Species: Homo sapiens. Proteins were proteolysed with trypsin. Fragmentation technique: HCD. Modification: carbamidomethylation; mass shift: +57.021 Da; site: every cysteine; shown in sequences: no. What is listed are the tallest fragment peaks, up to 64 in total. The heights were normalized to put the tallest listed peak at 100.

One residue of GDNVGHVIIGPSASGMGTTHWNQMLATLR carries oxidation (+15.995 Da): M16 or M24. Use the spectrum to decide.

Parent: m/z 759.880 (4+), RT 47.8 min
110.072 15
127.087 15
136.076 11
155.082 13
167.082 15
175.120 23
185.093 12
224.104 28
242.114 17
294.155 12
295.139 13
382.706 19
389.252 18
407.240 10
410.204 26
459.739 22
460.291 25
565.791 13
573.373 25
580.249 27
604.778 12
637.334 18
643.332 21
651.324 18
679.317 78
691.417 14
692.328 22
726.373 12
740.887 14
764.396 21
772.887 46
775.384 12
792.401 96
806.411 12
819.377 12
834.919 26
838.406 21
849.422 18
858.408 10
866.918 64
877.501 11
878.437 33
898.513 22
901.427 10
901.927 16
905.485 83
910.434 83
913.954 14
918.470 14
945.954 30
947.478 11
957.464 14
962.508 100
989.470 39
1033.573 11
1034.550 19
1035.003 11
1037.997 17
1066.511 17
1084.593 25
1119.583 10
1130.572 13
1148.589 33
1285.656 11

M24 fits y10²⁺ at 643.332, y13²⁺ at 772.887 and y9 at 1148.589; the alternative, M16, fails to. Localized to M24: GDNVGHVIIGPSASGMGTTHWNQM(ox)LATLR.

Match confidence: secure, 99%
Explained peaks:
962.508: b10
792.401: b8
910.434: y16²⁺
905.485: b9
679.317: b7
866.918: y15²⁺
772.887: y13²⁺
989.470: y18²⁺
1148.589: y9
878.437: y16-CH4SO²⁺
945.954: y17²⁺
224.104: int. GPS-H2O
580.249: b6
834.919: y15-CH4SO²⁺
1084.593: y9-CH4SO
460.291: y4
573.373: y5
175.120: y1
898.513: y8-CH4SO
692.328: b21³⁺
643.332: y10²⁺
838.406: y14²⁺
651.324: a7
389.252: y3
242.114: int. GPS
1037.997: b21²⁺
1066.511: y20²⁺
901.927: y16-NH3²⁺
167.082: int. PS-H2O
127.087: int. GP-CO
110.072: immonium H
957.464: y18-CH4SO²⁺
913.954: y17-CH4SO²⁺
740.887: y13-CH4SO²⁺
155.082: int. GP
1130.572: y9-H2O
565.791: y9-H2O²⁺
294.155: int. VGH
775.384: b17²⁺
806.411: y14-CH4SO²⁺
185.093: int. PS
1285.656: y10
901.427: y16-H2O²⁺
858.408: y15-NH3²⁺
407.240: int. GHVI